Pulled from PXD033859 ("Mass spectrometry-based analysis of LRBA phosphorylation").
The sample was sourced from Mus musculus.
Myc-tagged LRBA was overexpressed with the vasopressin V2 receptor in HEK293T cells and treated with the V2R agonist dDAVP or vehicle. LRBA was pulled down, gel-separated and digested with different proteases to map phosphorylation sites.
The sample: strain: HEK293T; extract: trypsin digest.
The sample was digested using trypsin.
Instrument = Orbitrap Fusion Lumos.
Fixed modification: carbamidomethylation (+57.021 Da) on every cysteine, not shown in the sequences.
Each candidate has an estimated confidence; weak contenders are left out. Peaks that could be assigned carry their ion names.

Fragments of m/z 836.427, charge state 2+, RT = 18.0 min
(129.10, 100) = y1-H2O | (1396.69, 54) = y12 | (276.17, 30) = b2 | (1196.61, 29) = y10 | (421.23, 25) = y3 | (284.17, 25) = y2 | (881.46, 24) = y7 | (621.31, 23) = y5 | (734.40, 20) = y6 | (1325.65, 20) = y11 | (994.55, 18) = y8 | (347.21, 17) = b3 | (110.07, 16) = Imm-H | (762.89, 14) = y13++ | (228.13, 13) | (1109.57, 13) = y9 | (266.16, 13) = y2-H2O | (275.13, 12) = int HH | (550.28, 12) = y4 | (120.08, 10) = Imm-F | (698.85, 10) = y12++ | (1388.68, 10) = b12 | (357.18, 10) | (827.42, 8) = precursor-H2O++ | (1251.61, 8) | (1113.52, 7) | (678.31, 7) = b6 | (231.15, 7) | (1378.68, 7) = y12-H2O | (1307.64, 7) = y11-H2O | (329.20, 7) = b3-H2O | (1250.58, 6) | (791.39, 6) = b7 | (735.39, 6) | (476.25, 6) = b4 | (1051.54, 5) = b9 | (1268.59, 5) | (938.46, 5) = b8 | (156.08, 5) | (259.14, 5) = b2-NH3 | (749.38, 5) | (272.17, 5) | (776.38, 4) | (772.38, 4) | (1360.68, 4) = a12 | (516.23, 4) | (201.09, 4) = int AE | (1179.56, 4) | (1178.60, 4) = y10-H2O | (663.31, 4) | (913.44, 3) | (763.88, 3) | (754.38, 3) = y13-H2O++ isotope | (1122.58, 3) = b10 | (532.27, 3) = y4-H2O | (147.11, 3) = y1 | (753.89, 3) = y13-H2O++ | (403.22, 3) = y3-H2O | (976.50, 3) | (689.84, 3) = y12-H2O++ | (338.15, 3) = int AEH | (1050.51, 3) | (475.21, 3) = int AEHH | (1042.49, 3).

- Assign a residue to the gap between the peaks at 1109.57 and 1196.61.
  gap=87.04; residue=serine (S); residue mass=87.03

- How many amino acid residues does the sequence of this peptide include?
  14 residues in total.

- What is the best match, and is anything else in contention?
  FKAESDLFLAEHHK
Match confidence: 99%

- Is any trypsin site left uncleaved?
  Yes: after K2 (1 in all).

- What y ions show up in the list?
  y1, y2, y3, y4, y5, y6, y7, y8, y9, y10, y11, y12 and y13.

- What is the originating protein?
  Lipopolysaccharide-responsive and beige-like anchor protein (Lrba, Q9ESE1), residues 392 to 405.

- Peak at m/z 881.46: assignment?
  The m/z 881.46 peak is y7, meaning the last 7 residues (FLAEHHK), charge 1+.